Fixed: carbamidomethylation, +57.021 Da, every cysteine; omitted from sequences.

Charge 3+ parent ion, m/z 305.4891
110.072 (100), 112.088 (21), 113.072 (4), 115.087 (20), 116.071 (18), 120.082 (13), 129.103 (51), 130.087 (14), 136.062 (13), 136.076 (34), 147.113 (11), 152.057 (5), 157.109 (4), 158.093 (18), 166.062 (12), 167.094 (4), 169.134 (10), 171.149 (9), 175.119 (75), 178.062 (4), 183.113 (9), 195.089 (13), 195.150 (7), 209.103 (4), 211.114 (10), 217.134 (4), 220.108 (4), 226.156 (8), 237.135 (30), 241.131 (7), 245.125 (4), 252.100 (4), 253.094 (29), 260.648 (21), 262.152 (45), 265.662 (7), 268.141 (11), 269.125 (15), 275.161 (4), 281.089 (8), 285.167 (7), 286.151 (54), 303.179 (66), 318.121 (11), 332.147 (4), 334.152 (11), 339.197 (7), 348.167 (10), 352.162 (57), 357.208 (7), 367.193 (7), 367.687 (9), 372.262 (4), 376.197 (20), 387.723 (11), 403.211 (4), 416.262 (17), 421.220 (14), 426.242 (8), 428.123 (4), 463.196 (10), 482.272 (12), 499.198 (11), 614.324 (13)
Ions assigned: y1 +R 175.12, y2 +Q 303.18, y3 +I 416.26, b2 +VH 237.14, b3 +D 352.16, b4 +M(ox) 499.20, y1-H2O 157.11, y1-NH3 158.09, y2-H2O 285.17, y2-NH3 286.15, y5-CH4SO 614.32, b3-H2O 334.15, internal-HD 253.09, imm. H 110.07, imm. R-NH3 112.09
Best hit: VHDM(ox)IQR
Estimated probability: 99%
Molecular formula: C37H63N13O12S
Error: +1.6 ppm
Cleavages seen: 5 of 6
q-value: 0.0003
Source protein: ATP-dependent RNA helicase eIF4A (tif-1, Q7RV88)
Position in protein: 153-159
Species: Neurospora crassa

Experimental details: Sample source (organism): Neurospora crassa. Digestion was done with trypsin. The data come from Q Exactive.